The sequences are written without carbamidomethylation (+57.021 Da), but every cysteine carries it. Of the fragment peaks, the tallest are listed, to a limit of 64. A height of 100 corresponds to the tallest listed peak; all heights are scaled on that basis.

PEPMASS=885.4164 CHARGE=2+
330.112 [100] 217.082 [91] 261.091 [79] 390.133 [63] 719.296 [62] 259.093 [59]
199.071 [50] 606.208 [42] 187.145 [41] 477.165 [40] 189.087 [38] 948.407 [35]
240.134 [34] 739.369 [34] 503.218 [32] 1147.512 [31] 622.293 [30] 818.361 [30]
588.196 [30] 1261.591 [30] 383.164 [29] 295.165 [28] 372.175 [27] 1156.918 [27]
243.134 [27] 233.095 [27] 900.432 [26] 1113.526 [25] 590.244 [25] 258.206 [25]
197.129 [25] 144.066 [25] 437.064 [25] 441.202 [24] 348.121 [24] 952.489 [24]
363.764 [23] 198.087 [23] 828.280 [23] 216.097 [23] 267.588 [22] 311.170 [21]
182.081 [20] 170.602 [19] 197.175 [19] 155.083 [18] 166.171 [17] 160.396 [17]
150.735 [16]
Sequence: DTMEELVEKANNTIY (confidence 0.99)
PTMs: none
Calculated monoisotopic mass: 1768.8189 Da
Cleavages seen: 8 of 14
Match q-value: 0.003
Stretches of unproven order: D1-T2, E8-T13
Annotated peaks:
| m/z | ion |
|---|---|
| 182.081 | y1 |
| 295.165 | y2 |
| 217.082 | b2 |
| 348.121 | b3 |
| 477.165 | b4 |
| 606.208 | b5 |
| 719.296 | b6 |
| 818.361 | b7 |
| 199.071 | b2-H2O |
| 330.112 | b3-H2O |
| 588.196 | b5-H2O |
| 189.087 | a2 |
| 372.175 | int. EEL |
| 390.133 | int. MEE |
| 503.218 | int. MEEL |

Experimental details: The origin of the sample is Caenorhabditis elegans. The sample: strain: syp-4::ha(ie29); gfp::cosa-1(meIs8); genotype: HA-tagged SYP-4, GFP-tagged COSA-1; material: meiotic nuclei from germline; time: young adult (48 hours after L1); medium: peptone-enriched nematode growth medium with E. coli OP50; treatment: bait: anti-HA antibody (SYP-4::HA); extract: anti-HA immunoprecipitation, in-gel digestion. The digestion used chymotrypsin.